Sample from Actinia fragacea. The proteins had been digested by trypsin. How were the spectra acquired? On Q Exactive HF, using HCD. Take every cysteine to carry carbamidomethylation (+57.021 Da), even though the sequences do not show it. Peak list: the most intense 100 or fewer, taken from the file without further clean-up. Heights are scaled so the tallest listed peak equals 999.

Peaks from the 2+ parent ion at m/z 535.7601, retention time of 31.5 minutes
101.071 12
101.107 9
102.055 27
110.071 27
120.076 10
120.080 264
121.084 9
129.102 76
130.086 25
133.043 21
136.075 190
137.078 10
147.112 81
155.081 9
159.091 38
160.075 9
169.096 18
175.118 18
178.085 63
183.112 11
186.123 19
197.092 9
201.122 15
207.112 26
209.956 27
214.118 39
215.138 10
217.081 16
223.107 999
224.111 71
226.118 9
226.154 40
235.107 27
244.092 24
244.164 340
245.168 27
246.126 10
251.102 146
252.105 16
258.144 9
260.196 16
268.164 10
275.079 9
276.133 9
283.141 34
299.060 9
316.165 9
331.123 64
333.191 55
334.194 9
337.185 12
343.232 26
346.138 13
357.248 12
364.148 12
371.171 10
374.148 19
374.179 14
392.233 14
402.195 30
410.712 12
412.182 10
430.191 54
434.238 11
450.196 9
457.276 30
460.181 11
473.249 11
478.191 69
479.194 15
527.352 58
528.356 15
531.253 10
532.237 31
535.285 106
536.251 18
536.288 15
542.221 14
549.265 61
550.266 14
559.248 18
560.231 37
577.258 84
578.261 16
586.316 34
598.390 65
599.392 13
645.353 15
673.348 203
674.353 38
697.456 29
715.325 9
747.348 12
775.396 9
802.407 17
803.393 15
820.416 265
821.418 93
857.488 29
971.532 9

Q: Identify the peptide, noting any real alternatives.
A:
1. SYFSENVPK [almost certain, 99%]

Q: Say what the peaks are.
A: 101.107 immonium K, 102.055 immonium E, 120.080 immonium F, 121.084 immonium F iso1, 129.102 y1-H2O, 130.086 y1-NH3, 136.075 immonium Y, 137.078 immonium Y iso1, 147.112 y1, 186.123 NV-CO internal, 207.112 FS-CO internal, 214.118 NV internal, 217.081 SE internal, 223.107 a2, 224.111 a2 iso1, 226.154 y2-H2O, 235.107 FS internal, 244.092 EN internal, 244.164 y2, 245.168 y2 iso1, 251.102 b2, 252.105 b2 iso1, 331.123 SEN internal, 343.232 y3, 346.138 FSE-H2O internal, 364.148 FSE internal, 402.195 y7-NH3++, 410.712 y7++, 430.191 SENV internal, 457.276 y4, 478.191 FSEN internal, 479.194 FSEN internal iso1, 586.316 y5, 673.348 y6, 674.353 y6 iso1, 802.407 y7-H2O, 803.393 y7-NH3, 820.416 y7, 821.418 y7 iso1

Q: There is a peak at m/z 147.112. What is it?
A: m/z 147.112 is identified as y1, representing the last residue (K), charge 1+.